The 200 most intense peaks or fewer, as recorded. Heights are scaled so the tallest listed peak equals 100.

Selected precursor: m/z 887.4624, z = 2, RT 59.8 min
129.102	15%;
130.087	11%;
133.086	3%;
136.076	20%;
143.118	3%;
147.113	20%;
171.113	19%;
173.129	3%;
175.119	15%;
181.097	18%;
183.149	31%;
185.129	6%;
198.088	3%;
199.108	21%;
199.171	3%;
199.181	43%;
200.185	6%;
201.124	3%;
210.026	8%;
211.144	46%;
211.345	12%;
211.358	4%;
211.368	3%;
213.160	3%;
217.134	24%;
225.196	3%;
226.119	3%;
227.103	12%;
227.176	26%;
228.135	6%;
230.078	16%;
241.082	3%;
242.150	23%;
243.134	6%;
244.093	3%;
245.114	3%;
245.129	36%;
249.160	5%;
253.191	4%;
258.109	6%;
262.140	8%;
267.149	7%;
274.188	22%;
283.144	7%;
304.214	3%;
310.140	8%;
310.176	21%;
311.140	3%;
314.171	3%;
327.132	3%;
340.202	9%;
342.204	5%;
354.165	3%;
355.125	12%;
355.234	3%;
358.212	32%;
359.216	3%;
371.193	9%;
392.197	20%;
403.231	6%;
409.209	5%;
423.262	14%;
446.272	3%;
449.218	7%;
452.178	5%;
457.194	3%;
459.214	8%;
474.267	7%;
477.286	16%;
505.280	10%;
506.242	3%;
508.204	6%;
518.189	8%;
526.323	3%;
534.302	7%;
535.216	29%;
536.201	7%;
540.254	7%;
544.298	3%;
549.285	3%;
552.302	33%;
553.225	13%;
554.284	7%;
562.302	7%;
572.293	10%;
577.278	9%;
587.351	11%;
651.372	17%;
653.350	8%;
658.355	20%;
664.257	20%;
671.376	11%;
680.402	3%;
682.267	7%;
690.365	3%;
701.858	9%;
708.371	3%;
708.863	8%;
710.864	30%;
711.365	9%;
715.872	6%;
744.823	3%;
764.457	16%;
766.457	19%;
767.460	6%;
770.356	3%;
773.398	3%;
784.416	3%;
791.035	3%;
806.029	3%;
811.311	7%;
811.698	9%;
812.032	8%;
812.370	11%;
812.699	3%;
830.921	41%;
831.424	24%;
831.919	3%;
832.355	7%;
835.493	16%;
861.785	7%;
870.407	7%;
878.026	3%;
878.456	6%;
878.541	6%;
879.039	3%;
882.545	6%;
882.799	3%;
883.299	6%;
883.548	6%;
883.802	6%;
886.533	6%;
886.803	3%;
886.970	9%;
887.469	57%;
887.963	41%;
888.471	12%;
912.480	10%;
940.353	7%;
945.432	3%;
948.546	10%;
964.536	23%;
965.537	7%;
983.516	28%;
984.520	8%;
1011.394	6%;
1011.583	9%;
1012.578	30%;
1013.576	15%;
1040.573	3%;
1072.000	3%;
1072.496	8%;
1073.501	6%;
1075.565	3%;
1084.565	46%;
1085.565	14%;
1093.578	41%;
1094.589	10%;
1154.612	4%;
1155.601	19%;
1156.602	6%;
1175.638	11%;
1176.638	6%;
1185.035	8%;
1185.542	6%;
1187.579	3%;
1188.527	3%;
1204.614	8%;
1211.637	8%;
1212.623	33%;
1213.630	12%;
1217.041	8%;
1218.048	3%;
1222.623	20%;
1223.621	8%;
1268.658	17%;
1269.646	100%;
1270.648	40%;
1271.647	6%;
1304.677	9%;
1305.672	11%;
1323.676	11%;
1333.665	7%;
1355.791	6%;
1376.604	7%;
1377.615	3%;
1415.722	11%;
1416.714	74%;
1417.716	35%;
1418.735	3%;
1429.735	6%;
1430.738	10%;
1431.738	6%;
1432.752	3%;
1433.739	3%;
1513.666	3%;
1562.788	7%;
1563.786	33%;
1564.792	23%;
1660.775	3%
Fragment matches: y1 175.12 | y2 274.19 | y3 403.23 | y4 474.27 | y5 587.35 | y8 912.48 | y9 983.52 | y10 1084.57 | y11 1155.60 | y12 1212.62 | y13 1269.65 | y14 1416.71 | y14^2 708.86 | y15 1563.79 | y16^2 830.92 | b2 211.14 | b3 358.21 | b4 505.28 | b5 562.30 | b7 690.37 | b12 1187.58 | b3-H2O 340.20 | b8-H2O 773.40 | a2 183.15 | a4 477.29 | precursor-H2O^2 878.46 | precursor^2 887.47 | int LAE 314.17 | int EVL 342.20 | int PFF 392.20 | int PFFG 449.22 | int PFFGG 506.24 | int PFFGGA 577.28 | b3 isotope 359.22 | y16^2 isotope 831.42 | y16^2 2nd isotope 831.92 | precursor^2 isotope 887.96 | precursor^2 2nd isotope 888.47 | y9 isotope 984.52 | y10 isotope 1085.57 | y11 isotope 1156.60 | y12 isotope 1213.63 | y13 isotope 1270.65 | y13 2nd isotope 1271.65 | y14 isotope 1417.72 | y15 isotope 1564.79
Suggested sequence: LPFFGGATAN(-nh3)EVLAEVR, probability 70%
Neutral mass: 1772.910 Da

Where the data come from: Species sampled: Synechocystis sp. PCC 6803 substr. GT-I. Enzyme used for proteolysis: trypsin. These are HCD spectra acquired on Q Exactive HF.